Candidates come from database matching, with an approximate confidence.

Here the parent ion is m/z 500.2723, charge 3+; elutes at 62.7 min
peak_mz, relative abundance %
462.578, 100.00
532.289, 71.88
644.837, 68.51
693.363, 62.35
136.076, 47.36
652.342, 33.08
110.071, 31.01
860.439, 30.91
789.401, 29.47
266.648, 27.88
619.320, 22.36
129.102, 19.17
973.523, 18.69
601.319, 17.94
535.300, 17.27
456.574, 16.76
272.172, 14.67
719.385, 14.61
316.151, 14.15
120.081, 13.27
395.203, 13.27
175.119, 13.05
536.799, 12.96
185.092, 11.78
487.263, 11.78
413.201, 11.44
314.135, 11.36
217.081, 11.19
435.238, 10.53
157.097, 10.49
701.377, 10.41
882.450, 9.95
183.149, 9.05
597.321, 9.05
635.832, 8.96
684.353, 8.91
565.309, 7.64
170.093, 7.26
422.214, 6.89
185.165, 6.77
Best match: IPSEVLAHSYNLR
ID confidence: 99%
PTMs: none | Theoretical neutral mass: 1497.7940 Da | Precursor error: +0.7 ppm | Intensity explained: 69% | Bonds covered: 10 of 12 | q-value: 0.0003 | Termini: one end was not made by the enzyme | Residues whose order the peaks leave open: Y10-L12
Fragment ions:
* 462.578 = y12+++
* 644.837 = y11++
* 693.363 = y12++
* 136.076 = immonium Y
* 652.342 = y5+
* 110.071 = immonium H
* 860.439 = y7+
* 789.401 = y6+
* 973.523 = y8+
* 601.319 = y10++
* 316.151 = internal SEV
* 395.203 = y6++
* 175.119 = y1+
* 536.799 = y9++
* 185.092 = internal PS
* 487.263 = y8++
* 413.201 = internal PSEV
* 314.135 = internal PSE
* 217.081 = internal SE
* 157.097 = internal PS-CO
* 183.149 = a2+
* 597.321 = internal PSEVLA
* 635.832 = y11-H2O++
* 684.353 = y12-H2O++
* 565.309 = y4+

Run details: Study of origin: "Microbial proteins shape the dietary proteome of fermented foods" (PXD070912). Sample conditions: material: tempeh; extract: SDS lysate, S-Trap tryptic peptides. The enzyme used for digestion was trypsin. Fragmentation was carried out by HCD, with Orbitrap Exploris 480 as the instrument.